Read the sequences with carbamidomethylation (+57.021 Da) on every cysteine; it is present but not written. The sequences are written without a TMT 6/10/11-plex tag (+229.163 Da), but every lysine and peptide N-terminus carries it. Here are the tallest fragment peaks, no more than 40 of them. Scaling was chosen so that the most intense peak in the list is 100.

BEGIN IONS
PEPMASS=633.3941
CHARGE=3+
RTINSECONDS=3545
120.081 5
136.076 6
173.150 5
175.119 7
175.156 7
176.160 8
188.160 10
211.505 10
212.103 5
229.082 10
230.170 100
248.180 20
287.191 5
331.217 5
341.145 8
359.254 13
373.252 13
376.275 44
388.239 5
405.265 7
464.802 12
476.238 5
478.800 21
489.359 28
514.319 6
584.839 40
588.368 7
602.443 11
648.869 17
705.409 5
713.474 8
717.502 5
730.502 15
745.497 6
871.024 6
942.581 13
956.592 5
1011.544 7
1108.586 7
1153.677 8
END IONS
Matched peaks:
- 212.103: internal-PN
- 230.170: whole tag
- 331.217: b(1)
- 341.145: internal-PDQ
- 373.252: b(3)(2+)
- 376.275: y(1)
- 388.239: b(2)
- 478.800: b(5)(2+)
- 489.359: y(2)
- 584.839: b(7)(2+)
- 602.443: y(3)
- 648.869: b(8)(2+)
- 705.409: b(9)(2+)
- 713.474: y(4)-NH3
- 717.502: a(3)
- 730.502: y(4)
- 745.497: b(3)
- 942.581: y(6)
- 956.592: b(5)
- 1153.677: y(8)
Rank 1: TGKPNPDQLLK (99%)
Modified residues: only the fixed ones
Monoisotopic mass: 1897.1605 Da
Share of listed intensity explained: 69%
Cleavages seen: 8 of 10
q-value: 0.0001
Protein: 3-hydroxyanthranilate 3,4-dioxygenase (Haao, Q78JT3)
Taxon: Mus musculus
Measured neutral mass: 1897.160 Da
Stretches of unproven order: P4-N5, P6-D7

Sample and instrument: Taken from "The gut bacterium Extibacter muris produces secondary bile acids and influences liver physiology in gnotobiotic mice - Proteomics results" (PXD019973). Derived from Mus musculus. Recorded for this sample: material: liver. Enzymatic digestion was performed using trypsin. Recorded on Q Exactive HF.